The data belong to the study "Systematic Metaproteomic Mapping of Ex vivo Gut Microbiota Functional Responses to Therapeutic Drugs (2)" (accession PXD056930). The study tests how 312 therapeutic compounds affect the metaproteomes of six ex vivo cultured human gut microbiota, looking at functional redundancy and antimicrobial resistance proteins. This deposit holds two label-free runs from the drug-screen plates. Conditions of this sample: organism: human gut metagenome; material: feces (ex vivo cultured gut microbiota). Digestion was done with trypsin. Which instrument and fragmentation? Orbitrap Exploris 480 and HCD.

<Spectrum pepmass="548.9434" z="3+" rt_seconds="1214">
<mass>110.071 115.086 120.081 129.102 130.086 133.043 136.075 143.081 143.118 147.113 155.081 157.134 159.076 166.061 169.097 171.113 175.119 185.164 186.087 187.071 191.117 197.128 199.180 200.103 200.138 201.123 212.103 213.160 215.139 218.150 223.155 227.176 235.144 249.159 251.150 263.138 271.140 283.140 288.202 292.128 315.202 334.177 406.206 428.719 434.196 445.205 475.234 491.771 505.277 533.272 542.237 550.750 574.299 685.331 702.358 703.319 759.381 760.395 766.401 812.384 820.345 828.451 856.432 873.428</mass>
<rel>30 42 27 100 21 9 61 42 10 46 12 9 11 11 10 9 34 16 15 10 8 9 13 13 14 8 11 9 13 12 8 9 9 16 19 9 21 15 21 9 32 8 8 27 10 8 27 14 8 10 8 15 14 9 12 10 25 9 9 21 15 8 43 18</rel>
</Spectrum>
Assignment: AAQYVAANPGQVC(cam)PAK (confidence 0.99)
Theoretical neutral mass: 1643.8090 Da
Mass error: -0.4 ppm
Bonds covered: 11 of 15
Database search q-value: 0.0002
Precursor neutral mass: 1643.808 Da
Residues the ladder does not order: Y4-V5, A6-N8
Assignments: 115.086 [a2], 129.102 [y1-H2O], 130.086 [y1-NH3], 133.043 [imm C(cam)], 136.075 [imm Y], 143.081 [b2], 143.118 [int(VA-CO)], 147.113 [y1], 155.081 [int(PG)], 169.097 [int(PA)], 171.113 [int(VA)], 186.087 [int(AN)], 200.103 [int(AQ)], 200.138 [y2-H2O], 201.123 [y2-NH3], 212.103 [int(NP)], 218.150 [y2], 235.144 [int(YV-CO)], 263.138 [int(YV)], 271.140 [b3], 283.140 [int(ANP)], 292.128 [int(QY)], 315.202 [y3], 334.177 [int(YVA)], 428.719 [y8++], 475.234 [y4], 505.277 [a5], 533.272 [b5], 542.237 [int(PGQVC(cam))], 574.299 [y5], 685.331 [y6-NH3], 702.358 [y6], 759.381 [y7], 856.432 [y8]